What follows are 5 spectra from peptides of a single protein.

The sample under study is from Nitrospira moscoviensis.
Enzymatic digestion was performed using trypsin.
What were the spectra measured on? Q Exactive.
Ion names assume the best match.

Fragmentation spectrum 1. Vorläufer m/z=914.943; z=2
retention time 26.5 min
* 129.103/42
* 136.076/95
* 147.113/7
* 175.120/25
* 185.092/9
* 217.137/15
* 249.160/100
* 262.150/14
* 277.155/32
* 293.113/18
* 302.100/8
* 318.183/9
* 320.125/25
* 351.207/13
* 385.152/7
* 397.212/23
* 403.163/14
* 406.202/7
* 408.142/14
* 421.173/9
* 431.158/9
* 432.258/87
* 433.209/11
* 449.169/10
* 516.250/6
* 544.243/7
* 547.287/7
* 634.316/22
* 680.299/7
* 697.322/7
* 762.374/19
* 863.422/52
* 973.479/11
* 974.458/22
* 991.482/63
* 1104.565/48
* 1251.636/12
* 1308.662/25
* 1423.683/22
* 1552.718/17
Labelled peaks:
  136.076 imm Y
  175.120 y1
  249.160 a2
  262.150 y2
  277.155 b2
  293.113 int YE
  302.100 int EDG
  318.183 int GFI
  320.125 int DGF
  406.202 b3
  408.142 int YED
  432.258 y4
  433.209 int DGFI
  449.169 int EDGF
  547.287 y5
  634.316 y6
  762.374 y7
  863.422 y8
  973.479 y9-H2O
  974.458 y9-NH3
  991.482 y9
  1104.565 y10
  1251.636 y11
  1308.662 y12
  1423.683 y13
  1552.718 y14
Candidates:
  LYEDGFIQTQSDGLSR (confidence 0.99)

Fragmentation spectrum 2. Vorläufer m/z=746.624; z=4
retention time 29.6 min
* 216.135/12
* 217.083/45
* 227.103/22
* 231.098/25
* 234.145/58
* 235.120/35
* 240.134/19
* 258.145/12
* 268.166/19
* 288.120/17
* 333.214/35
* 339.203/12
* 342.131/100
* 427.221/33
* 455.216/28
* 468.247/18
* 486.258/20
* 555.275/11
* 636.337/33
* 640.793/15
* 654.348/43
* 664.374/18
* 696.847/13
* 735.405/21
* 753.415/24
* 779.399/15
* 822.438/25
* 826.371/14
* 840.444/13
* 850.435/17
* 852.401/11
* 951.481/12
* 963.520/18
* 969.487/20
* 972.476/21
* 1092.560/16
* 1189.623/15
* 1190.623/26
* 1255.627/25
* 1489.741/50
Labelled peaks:
  216.135 y2-H2O
  217.083 int SE
  227.103 int EP
  234.145 y2
  235.120 b4-NH3^2+
  240.134 b2-H2O
  258.145 b2
  268.166 int PAV
  288.120 int SEA
  333.214 y3
  339.203 b3-H2O
  342.131 int PED
  455.216 int PEDI
  468.247 b4-H2O
  486.258 b4
  555.275 int PAVSEA
  636.337 b6-H2O
  654.348 b6
  664.374 y6
  696.847 y12^2+
  735.405 b7-H2O
  753.415 b7
  779.399 y7
  822.438 b8-H2O
  840.444 b8
  850.435 y8
  951.481 b9-H2O
  963.520 y9
  969.487 b9
  972.476 y17^2+
  1092.560 y10
  1255.627 y11
  1489.741 y13
Candidates:
  EKVEPAVSEAPEDIPHYELADMSIVSK (confidence 0.99)

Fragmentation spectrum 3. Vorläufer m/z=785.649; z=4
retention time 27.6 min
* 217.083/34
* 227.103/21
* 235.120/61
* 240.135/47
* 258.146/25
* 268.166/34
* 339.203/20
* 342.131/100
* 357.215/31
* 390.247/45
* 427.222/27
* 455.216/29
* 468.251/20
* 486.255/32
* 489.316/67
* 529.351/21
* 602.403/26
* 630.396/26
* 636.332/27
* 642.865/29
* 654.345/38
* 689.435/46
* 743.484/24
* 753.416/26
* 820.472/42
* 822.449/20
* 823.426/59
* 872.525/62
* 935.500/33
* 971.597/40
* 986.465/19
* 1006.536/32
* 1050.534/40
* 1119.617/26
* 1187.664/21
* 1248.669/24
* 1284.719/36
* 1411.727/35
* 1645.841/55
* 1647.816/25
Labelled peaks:
  217.083 int SE
  227.103 int EP
  235.120 b4-NH3^2+
  240.135 b2-H2O
  258.146 b2
  268.166 int PAV
  339.203 b3-H2O
  342.131 int PED
  357.215 b3
  390.247 y3
  455.216 int PEDI
  468.251 y8^2+
  486.255 b4
  489.316 y4
  602.403 y5
  636.332 b6-H2O
  654.345 b6
  689.435 y6
  753.416 b7
  820.472 y7
  823.426 y14^2+
  935.500 y8
  1006.536 y9
  1050.534 y18^2+
  1119.617 y10
  1248.669 y11
  1411.727 y12
  1645.841 y14
Candidates:
  EKVEPAVSEAPEDIPHYELADMSIVSKR (confidence 0.99)

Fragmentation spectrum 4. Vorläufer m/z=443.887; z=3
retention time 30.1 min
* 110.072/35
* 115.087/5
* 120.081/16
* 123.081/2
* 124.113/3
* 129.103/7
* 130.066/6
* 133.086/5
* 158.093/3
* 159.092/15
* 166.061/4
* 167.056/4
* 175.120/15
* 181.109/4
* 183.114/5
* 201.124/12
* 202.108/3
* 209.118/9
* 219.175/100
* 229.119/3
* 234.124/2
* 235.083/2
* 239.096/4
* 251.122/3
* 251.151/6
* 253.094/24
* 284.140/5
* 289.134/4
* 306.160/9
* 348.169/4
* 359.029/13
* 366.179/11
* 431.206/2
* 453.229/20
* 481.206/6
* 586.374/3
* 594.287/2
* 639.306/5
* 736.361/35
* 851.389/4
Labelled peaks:
  110.072 imm H
  120.081 imm F
  158.093 y1-NH3
  159.092 imm W
  175.120 y1
  201.124 a2
  229.119 b2
  251.151 int IH
  253.094 int HD
  284.140 int PW
  289.134 y2-NH3
  306.160 y2
  366.179 int DIH
  431.206 int PWF
  453.229 y3
  481.206 int DIHD
  594.287 b5
  639.306 y4
  736.361 y5
  851.389 y6
Candidates:
  LDIHDPWFMR (confidence 0.98)

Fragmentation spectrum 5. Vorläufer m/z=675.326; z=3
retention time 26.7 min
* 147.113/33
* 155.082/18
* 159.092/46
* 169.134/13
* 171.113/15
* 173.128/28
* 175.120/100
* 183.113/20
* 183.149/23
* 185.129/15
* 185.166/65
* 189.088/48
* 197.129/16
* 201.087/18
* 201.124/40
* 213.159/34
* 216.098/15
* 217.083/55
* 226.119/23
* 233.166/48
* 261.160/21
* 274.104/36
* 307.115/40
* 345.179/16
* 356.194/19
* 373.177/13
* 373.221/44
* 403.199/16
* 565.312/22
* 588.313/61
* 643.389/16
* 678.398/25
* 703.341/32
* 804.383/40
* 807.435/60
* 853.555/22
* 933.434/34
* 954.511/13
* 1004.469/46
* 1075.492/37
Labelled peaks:
  171.113 int VA
  173.128 int TV-CO
  175.120 y1
  183.113 int TV-H2O
  189.088 a2
  201.087 int AE
  201.124 int TV
  216.098 int SQ
  217.083 b2
  226.119 int QP
  274.104 b3
  345.179 a4
  356.194 y3-NH3
  373.177 b4
  373.221 y3
  588.313 y5
  703.341 y6
  804.383 y7
  933.434 y8
  1004.469 y9
Candidates:
  SEGVSFAATVAAETDSQPTR (confidence 0.99)

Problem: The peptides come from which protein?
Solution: Putative TonB-dependent receptor (NITMOv2_0554, A0A0K2G7T3).

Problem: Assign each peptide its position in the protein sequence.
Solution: EKVEPAVSEAPEDIPHYELADMSIVSK (103-129), EKVEPAVSEAPEDIPHYELADMSIVSKR (103-130), SEGVSFAATVAAETDSQPTR (135-154), LYEDGFIQTQSDGLSR (197-212), LDIHDPWFMR (213-222).

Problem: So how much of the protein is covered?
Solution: In residues: 74 of 796, or 9%.